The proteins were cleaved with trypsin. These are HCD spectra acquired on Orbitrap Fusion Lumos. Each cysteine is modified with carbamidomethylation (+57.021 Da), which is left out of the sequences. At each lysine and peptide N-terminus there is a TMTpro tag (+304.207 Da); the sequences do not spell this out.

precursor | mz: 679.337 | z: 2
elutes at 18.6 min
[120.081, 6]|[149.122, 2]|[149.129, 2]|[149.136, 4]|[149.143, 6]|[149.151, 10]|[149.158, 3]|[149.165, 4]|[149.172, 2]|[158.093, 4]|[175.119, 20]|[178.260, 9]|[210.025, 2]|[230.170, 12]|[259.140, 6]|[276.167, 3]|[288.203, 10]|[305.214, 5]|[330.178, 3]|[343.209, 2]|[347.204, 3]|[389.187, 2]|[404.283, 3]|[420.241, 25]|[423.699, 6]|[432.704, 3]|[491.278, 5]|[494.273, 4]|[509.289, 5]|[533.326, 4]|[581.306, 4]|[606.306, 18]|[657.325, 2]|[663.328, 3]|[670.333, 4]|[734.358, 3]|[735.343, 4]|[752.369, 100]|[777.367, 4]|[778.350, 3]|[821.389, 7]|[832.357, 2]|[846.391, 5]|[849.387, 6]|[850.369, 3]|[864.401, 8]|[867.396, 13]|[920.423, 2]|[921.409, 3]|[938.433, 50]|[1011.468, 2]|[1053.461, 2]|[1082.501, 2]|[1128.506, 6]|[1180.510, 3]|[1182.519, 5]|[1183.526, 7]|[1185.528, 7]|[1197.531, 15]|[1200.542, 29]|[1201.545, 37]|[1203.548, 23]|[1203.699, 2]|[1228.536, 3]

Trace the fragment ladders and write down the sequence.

For precursor m/z 679.337 and charge 2+: neutral mass 1356.659 Da.

Beginning at water plus a proton (19.018), read the y ions from the C-terminus:
y1 175.119: +156.101 = R
y2 276.167: +101.048 = T
y3 347.204: +71.037 = A
y4 494.273: +147.069 = F
y5 581.306: +87.033 = S
y7 752.369: +171.063 = a gap, perhaps G + N
y8 867.396: +115.027 = a gap consistent with D
y9 938.433: +71.037 = A
From the final y ion to the whole peptide (MH+): 419.23 = D with the terminal +304.21

Reading the b ions from the N-terminus, with a proton (1.007) as the start:
b1 420.241: +419.234 = D with the terminal +304.21
b2 491.278: +71.037 = A
b3 606.306: +115.028 = a gap consistent with D
b4 663.328: +57.022 = G
b5 777.367: +114.039 = N
b6 864.401: +87.034 = S
b7 1011.468: +147.067 = F
b8 1082.501: +71.033 = A
From the final b ion to the whole peptide (MH+ minus water): 257.16 = a gap, perhaps R + T

The steps fix DA(115.028 Da)GNSFATR, where a mass stands for residues that they leave open.

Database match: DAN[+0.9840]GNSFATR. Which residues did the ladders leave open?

Gap 115.028 -> N[+0.9840] (115.027)
The peptide's calculated mass is 1356.659 Da.

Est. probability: 0.99
Fragment annotation: immonium F = 120.081 | y1-NH3 = 158.093 | y1 = 175.119 | y2-NH3 = 259.140 | y2 = 276.167 | intact tag = 305.214 | y3-NH3 = 330.178 | y3 = 347.204 | b1 = 420.241 | b2 = 491.278 | y4 = 494.273 | y5 = 581.306 | b3 = 606.306 | b4 = 663.328 | parent-H2O^2+ = 670.333 | y7-H2O = 734.358 | y7-NH3 = 735.343 | y7 = 752.369 | b5 = 777.367 | b6-H2O = 846.391 | y8-H2O = 849.387 | y8-NH3 = 850.369 | b6 = 864.401 | y8 = 867.396 | y9-H2O = 920.423 | y9-NH3 = 921.409 | y9 = 938.433 | b7 = 1011.468 | b8 = 1082.501